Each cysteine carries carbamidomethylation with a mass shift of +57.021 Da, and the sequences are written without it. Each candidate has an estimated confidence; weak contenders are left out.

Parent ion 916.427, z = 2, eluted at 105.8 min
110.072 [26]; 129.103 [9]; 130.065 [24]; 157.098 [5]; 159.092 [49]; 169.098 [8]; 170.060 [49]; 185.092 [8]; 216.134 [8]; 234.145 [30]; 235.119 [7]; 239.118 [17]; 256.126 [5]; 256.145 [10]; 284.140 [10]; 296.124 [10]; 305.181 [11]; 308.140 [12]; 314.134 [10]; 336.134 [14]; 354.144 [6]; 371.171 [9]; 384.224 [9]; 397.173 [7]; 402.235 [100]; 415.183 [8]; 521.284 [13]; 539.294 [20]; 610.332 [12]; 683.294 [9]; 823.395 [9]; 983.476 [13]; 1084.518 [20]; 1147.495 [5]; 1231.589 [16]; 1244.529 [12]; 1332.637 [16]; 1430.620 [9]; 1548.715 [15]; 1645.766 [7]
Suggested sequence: WPSETFTCNVAHPASK (prob. 99%)
Monoisotopic mass: 1830.8359 Da
Share of listed intensity explained: 74%
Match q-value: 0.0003
Measured neutral mass: 1830.839 Da
Residues whose order the peaks leave open: C8-V10, S15-K16
Labelled peaks: 110.072 is immonium H | 129.103 is y(1)-H2O+ | 157.098 is PS-CO internal | 159.092 is immonium W | 169.098 is PA internal | 185.092 is PS internal | 216.134 is y(2)-H2O+ | 234.145 is y(2)+ | 235.119 is HP internal | 256.145 is a(2)+ | 284.140 is b(2)+ | 296.124 is PSE-H2O internal | 305.181 is y(3)+ | 314.134 is PSE internal | 371.171 is b(3)+ | 384.224 is y(4)-H2O+ | 402.235 is y(4)+ | 415.183 is PSET internal | 521.284 is y(5)-H2O+ | 539.294 is y(5)+ | 610.332 is y(6)+ | 983.476 is y(9)+ | 1084.518 is y(10)+ | 1231.589 is y(11)+ | 1332.637 is y(12)+ | 1430.620 is b(12)+ | 1548.715 is y(14)+ | 1645.766 is y(15)+

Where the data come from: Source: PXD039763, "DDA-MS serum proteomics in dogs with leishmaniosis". Organism of origin: Canis lupus familiaris. The protease here was trypsin. The data come from Q Exactive.